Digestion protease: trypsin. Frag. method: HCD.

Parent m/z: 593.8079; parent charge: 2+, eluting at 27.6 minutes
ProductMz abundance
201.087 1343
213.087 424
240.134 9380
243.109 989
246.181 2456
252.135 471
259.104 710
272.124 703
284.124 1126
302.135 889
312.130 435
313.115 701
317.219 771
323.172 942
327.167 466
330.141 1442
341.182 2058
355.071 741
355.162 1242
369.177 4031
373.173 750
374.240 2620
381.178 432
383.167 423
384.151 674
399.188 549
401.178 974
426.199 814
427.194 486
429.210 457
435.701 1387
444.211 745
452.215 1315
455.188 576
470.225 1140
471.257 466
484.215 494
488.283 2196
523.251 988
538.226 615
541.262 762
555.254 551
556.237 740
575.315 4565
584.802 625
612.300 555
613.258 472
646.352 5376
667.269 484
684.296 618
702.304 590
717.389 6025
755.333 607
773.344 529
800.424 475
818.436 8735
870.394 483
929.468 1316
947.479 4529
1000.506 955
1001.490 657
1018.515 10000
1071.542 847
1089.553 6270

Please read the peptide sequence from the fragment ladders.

The precursor's neutral mass is 1185.601 Da, given m/z 593.8079 and charge 2+.

y ions: C-terminus first, starting mass water plus a proton (19.018):
y2 246.181: +227.163 = maybe K + V; order not shown
y3 317.219: +71.038 = A
y4 374.240: +57.021 = G
y5 488.283: +114.043 = N
y6 575.315: +87.032 = S
y7 646.352: +71.037 = A
y8 717.389: +71.037 = A
y9 818.436: +101.047 = T
y10 947.479: +129.043 = E
y11 1018.515: +71.036 = A
y12 1089.553: +71.038 = A
Difference between MH+ and the last y ion: 97.06 = P

The b ladder begins at 1.007 (a proton) and is read from the N-terminus:
b? 240.134: +239.127 = a stretch that the mass alone does not identify
b? 369.177: +129.043 = E
b? 470.225: +101.048 = T
b? 541.262: +71.037 = A
b? 612.300: +71.038 = A
b? 870.394: +258.094 = perhaps E + E
MH+ - H2O - last b ion: 298.20 = a stretch that the mass alone does not identify

Reading, N- to C-terminus: PAAETAASNGA[gap 227.163] (unresolved stretches are given as masses).

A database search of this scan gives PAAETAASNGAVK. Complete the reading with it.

The gap of 227.163 is VK, calculated 227.163.
Calculated mass 1185.599 Da; observed 1185.601 Da.

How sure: 0.99
Identified fragments: y2 (246.181) | y3 (317.219) | y4 (374.240) | y5 (488.283) | y6 (575.315) | y7 (646.352) | y8 (717.389) | y9 (818.436) | y10 (947.479) | y11 (1018.515) | y12 (1089.553) | b3 (240.134) | b4 (369.177) | b5 (470.225) | b6 (541.262) | b7 (612.300) | b10 (870.394) | y5-NH3 (471.257) | y9-H2O (800.424) | y10-H2O (929.468) | y11-H2O (1000.506) | y11-NH3 (1001.490) | y12-H2O (1071.542) | b5-H2O (452.215) | b6-H2O (523.251) | a4 (341.182) | precursor-H2O²⁺ (584.802) | int AE (201.087) | int NGA (243.109) | int SNG (259.104) | int AAE (272.124) | int AET-H2O (284.124) | int AET (302.135) | int ASNG (330.141) | int AAET (373.173)